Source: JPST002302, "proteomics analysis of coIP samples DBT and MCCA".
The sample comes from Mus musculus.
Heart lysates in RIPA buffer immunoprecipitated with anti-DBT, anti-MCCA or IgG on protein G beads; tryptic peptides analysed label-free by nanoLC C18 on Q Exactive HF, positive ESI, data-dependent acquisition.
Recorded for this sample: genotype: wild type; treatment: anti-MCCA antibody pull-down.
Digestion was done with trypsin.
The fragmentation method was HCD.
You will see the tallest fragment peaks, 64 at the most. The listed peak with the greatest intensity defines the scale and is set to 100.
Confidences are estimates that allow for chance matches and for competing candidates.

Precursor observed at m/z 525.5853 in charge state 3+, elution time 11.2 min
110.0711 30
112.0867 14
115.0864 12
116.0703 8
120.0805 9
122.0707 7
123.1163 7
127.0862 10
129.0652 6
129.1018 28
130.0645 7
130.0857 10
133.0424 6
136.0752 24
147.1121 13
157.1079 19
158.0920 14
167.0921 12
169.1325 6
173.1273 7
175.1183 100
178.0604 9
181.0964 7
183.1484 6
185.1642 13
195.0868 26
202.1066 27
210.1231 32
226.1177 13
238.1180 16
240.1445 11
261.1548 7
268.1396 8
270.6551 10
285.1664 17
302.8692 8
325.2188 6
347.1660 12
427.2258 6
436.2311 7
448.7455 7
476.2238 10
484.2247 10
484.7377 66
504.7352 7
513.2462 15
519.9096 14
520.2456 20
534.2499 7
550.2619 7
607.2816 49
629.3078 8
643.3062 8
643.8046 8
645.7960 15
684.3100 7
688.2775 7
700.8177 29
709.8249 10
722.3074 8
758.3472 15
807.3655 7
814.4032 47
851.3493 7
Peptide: RQPWREDGPYDR (0.99)
Elemental formula: C68H99N23O21
Share of listed intensity explained: 50%
Organism: Mus musculus
Order taken from the database: P3-R5, P9-Y10
Matched peaks: y1 (175.12); y4 (550.26); y5 (607.28); y6 (722.31); y7 (851.35); y10^2 (645.80); y11^2 (709.82); b2 (285.17); b6^2 (427.23); b7^2 (484.74); b8^2 (513.25); b10^2 (643.31); b11^2 (700.82); y1-H2O (157.11); y1-NH3 (158.09); b2-NH3 (268.14); b7-NH3^2 (476.22); b8-NH3^2 (504.74); prec-NH3^3 (519.91); int QP (226.12); int PWRED (684.31); Imm-R-NH3 (112.09); Imm-Y (136.08); prec-NH3^3 13C (520.25); b10^2 13C (643.80)